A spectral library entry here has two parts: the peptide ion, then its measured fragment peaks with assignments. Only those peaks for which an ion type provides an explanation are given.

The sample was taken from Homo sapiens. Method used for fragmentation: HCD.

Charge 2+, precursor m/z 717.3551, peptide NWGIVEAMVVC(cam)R
102.055 5 E immonium
104.053 3 M immonium
112.087 6 R-NH3 immonium
133.043 44 C(cam) immonium
143.118 7 internal-GI-CO
159.092 63 W immonium
171.113 8 internal-GI
175.119 31 y1
201.086 6 internal-EA
201.123 8 internal-VE-CO
203.085 3 internal-AM
229.118 11 internal-VE
244.109 13 internal-WG
260.107 10 internal-VC(cam)
273.134 69 a2
283.119 6 b2-H2O
284.102 45 b2-NH3
300.153 10 internal-VEA
301.129 100 b2
318.122 22 y2-NH3
332.127 3 internal-EAM
335.149 8 y2
341.122 11 b3-NH3
358.150 71 b3
417.190 10 y3-NH3
431.195 8 internal-VEAM
434.219 12 y3
530.265 6 y9-NH3^2
533.288 15 y4
664.327 18 y5
735.363 42 y6
846.388 5 y7-H2O
864.407 46 y7
963.474 76 y8
1076.561 16 y9
1133.580 70 y10
Probability: 99%

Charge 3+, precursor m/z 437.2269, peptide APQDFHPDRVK
101.070 6 Q immonium
110.071 19 H immonium
120.080 4 F immonium
129.102 15 y1-H2O
130.086 8 y1-NH3
141.102 11 a2
147.113 18 y1
169.096 7 b2
299.176 3 y5-NH3^2
307.686 40 y5^2
341.146 13 internal-PQD
348.656 3 b6^2
376.216 10 y6^2
400.160 5 internal-DFH
402.281 4 y3
413.547 100 y10^3
449.749 9 y7^2
488.216 9 internal-PQDF
507.262 16 y8^2
517.305 6 y4
562.283 10 y9-H2O^2
562.779 29 y9-NH3^2
571.291 44 y9^2
610.817 2 y10-H2O^2
614.362 54 y5
619.817 47 y10^2
625.270 5 internal-PQDFH
751.424 8 y6
1013.515 5 y8
Probability: 99%

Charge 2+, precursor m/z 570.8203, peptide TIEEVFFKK
120.082 33 F immonium
129.103 23 y1-H2O
130.087 4 y1-NH3
147.114 11 y1
187.145 100 a2
197.130 2 b2-H2O
201.125 8 internal-EV-CO
215.140 25 b2
219.150 15 internal-VF-CO
229.119 6 internal-EV
231.099 3 internal-EE-CO
241.083 2 internal-EE-H2O
243.136 3 internal-IE
247.144 2 internal-VF
259.093 7 internal-EE
275.209 7 y2
276.172 4 internal-FK
358.162 3 internal-EEV
422.277 6 y3
423.241 2 internal-FFK
454.747 2 y7-H2O^2
473.226 2 b4
505.230 2 internal-EEVF
520.295 2 y8^2
668.417 7 y5
797.460 9 y6
908.490 7 y7-H2O
926.502 59 y7
Probability: 99%

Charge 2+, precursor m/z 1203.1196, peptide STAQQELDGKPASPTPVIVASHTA
110.072 24 H immonium
189.087 4 b2
200.103 6 internal-AQ
225.098 16 internal-SH
239.114 5 internal-HT
257.125 5 internal-QQ
258.109 3 internal-QE
296.137 3 internal-ASH
310.151 16 y3-H2O
328.161 39 y3
370.171 4 b4-H2O
371.194 6 internal-QEL
386.169 4 internal-QQE
388.183 12 b4
397.184 17 y4-H2O
415.194 25 y4
454.230 3 internal-PASPT
457.202 4 internal-AQQE
468.219 6 y5-H2O
486.230 39 y5
516.243 19 b5
567.290 3 y6-H2O
585.299 20 y6
627.278 6 b6-H2O
645.284 38 b6
698.382 7 y7
730.374 4 a7
758.369 18 b7
855.386 4 b8-H2O
873.392 26 b8
894.505 21 y9
930.416 4 b9
945.506 4 y19^2
1040.506 4 b10-H2O
1058.517 22 b10
1092.604 25 y11
1099.071 15 b22-H2O^2
1108.075 5 b22^2
1158.598 12 b23^2
1179.638 16 y12
1194.113 23 parent-H2O^2
1194.617 37 parent-NH3^2
1226.603 4 b12
1313.629 7 b13
1329.719 15 y14-H2O
1347.726 100 y14
1511.732 13 b15
1532.847 26 y16
1647.875 11 y17
1707.837 4 b17
1820.933 5 b18
1821.941 6 b18 M+1
1920.021 5 b19
2060.073 4 b21-H2O
Probability: 99%

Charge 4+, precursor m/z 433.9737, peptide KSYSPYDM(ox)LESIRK
129.103 20 y1-H2O
130.087 3 y1-NH3
136.077 100 Y immonium
147.114 10 y1
223.109 3 internal-SY-CO
233.131 20 internal-PY-CO
251.104 9 internal-SY
261.126 6 internal-PY
263.072 28 internal-DM(ox)
279.100 8 internal-YD
303.216 9 y2
361.190 8 b3-H2O
373.234 7 y6^2
376.152 20 internal-PYD
379.199 16 b3
414.755 14 y7-CH4SO^2
416.302 9 y3
423.223 17 y10^3
426.136 6 internal-YDM(ox)
446.752 20 y7^2
448.222 52 b4-H2O
466.233 52 b4
472.267 36 y8-CH4SO^2
486.272 35 internal-ESIR
495.262 6 y8-H2O^2
503.334 53 y4
504.270 62 y8^2
523.190 8 internal-PYDM(ox)
545.279 12 b5-H2O
553.799 16 y9-CH4SO^2
563.286 29 b5
585.798 25 y9^2
614.364 7 y5-H2O
632.377 60 y5
745.463 49 y6
828.497 9 y7-CH4SO
841.375 3 b7
892.497 4 y7
943.523 8 y8-CH4SO
1007.525 8 y8
Probability: 99%